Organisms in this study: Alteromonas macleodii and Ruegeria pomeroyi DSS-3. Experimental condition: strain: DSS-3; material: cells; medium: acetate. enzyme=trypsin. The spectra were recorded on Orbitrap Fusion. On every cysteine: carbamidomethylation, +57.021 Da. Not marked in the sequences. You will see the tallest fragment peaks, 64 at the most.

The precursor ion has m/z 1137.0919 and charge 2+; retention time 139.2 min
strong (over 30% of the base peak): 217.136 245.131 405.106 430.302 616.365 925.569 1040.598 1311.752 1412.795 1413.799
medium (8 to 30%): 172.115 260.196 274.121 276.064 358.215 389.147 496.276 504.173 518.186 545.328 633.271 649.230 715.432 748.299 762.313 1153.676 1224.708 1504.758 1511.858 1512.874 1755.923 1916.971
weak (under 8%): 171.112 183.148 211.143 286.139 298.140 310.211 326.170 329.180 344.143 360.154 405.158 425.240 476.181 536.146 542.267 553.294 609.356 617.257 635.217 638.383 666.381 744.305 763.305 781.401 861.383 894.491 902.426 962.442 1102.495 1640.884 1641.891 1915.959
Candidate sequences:
1) MIICDEVTSALDPLVADGILK (confidence 0.99)
Mods: only the fixed ones
Chemical formula: C99H169N23O33S2
Theoretical neutral mass: 2272.1695 Da
Backbone bonds with an ion: 16 of 20
Species: Ruegeria pomeroyi
Precursor neutral mass: 2272.169 Da
Order not shown by the fragments: M1-I2, P13-L14, G18-I19, L20-K21
Fragment assignments: 925.569 y9, 245.131 b2, 1413.799 y14+i, 1412.795 y14, 217.136 a2, 405.106 int CDE, 616.365 y6, 430.302 y4, 1311.752 y13, 1040.598 y10, 1153.676 y11, 389.147 int ICD, 1224.708 y12, 276.064 int CD, 545.328 y5, 504.173 int CDEV, 274.121 int IC, 1512.874 y15+i, 358.215 b3, 1511.858 y15, 260.196 y2, 518.186 int ICDE, 496.276 int PLVAD, 762.313 b6, 1755.923 y17, 1916.971 y18+i, 633.271 b5, 715.432 y7, 861.383 b7, 310.211 int PLV, 211.143 int PL, 553.294 int PLVADG, 1102.495 b10-H2O, 344.143 int DEV, 1915.959 y18, 326.170 int LDP, 183.148 int PL-CO, 171.112 int VA, 286.139 int VAD, 425.240 int DPLV, 744.305 b6-H2O